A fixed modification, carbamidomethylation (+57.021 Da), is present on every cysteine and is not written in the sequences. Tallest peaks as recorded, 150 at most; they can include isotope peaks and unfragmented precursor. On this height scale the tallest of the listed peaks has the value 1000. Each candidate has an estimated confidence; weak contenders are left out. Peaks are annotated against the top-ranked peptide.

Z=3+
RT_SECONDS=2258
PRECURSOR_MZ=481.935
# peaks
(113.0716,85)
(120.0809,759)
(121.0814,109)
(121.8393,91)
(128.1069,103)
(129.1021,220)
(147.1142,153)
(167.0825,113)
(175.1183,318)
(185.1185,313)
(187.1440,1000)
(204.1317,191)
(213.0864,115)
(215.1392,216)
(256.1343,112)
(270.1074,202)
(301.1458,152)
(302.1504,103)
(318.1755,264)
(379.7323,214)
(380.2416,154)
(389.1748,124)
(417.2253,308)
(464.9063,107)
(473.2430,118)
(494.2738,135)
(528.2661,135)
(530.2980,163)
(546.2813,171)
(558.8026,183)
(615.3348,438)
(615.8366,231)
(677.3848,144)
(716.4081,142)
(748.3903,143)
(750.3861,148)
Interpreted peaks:
* 175.12 = y1 +R
* 379.73 = y6(2+)
* 494.27 = y8(2+) +ND
* 558.80 = y9(2+) +E
* 615.33 = y10(2+) +I
* 215.14 = b2 +TI
* 187.14 = a2
* 615.84 = y10(2+) M+1
ID: TIIENDKGEIRR (prob. 0.90)
Calculated mass: 1442.7841 Da; Explained intensity: 36%; Protein: Protein translocase subunit SecA 1 (secA1, Q97PD6); Measured neutral mass: 1442.783 Da

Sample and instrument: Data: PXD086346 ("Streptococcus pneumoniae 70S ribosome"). Species of origin: Streptococcus pneumoniae TIGR4. Proteins were subjected to digestion with trypsin. Instrument used: Q Exactive HF.